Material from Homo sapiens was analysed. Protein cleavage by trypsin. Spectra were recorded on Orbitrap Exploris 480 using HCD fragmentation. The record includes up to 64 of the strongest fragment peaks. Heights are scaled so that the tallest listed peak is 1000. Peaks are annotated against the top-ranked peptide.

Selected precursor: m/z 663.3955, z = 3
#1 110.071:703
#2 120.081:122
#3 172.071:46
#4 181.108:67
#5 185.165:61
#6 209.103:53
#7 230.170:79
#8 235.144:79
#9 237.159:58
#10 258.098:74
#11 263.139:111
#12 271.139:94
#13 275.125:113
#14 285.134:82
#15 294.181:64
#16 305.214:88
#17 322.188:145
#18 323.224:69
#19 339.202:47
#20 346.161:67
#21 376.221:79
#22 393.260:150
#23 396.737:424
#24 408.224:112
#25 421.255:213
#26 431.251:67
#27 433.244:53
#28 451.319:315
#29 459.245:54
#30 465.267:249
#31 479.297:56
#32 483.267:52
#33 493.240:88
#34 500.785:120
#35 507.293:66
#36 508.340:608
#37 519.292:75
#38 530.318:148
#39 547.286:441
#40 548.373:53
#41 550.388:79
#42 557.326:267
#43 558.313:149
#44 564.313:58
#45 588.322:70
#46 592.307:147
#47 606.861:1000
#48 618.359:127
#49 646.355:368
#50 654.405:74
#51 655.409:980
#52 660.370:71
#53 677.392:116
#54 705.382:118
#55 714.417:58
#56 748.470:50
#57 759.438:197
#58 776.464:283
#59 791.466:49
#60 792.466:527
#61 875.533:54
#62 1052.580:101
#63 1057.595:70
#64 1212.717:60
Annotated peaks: 451.32 -> y1 +K[TMTpro] | 508.34 -> y2 +G | 655.41 -> y3 +F | 792.47 -> y4 +H | 396.74 -> y4^2 | 465.27 -> y5^2 +H | 500.79 -> y6^2 +A | 557.33 -> y7^2 +L | 1212.72 -> y8 +V | 606.86 -> y8^2 | 776.46 -> b4 | 875.53 -> b5 +V | 748.47 -> a4 | 181.11 -> internal AH-CO | 209.10 -> internal AH | 275.13 -> internal HH | 285.13 -> internal HF | 322.19 -> internal LAH | 346.16 -> internal AHH | 421.26 -> internal VLAH | 459.25 -> internal LAHH | 110.07 -> imm. H | 120.08 -> imm. F | 305.21 -> whole tag
Assignment: [TMTpro]-VLVC[Carbamidomethyl]VLAHHFGK[TMTpro] (confidence 95%)
Modifications: a TMTpro tag on the N-terminus, carbamidomethylation on C4 and a TMTpro tag on K12
Elemental formula: C80[13C]14H152N20[15N]4O20S
Monoisotopic mass: 1987.1687 Da
Matched intensity: 62%
Bonds covered: 8 of 11
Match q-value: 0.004
Peptide ends: one end was not made by the enzyme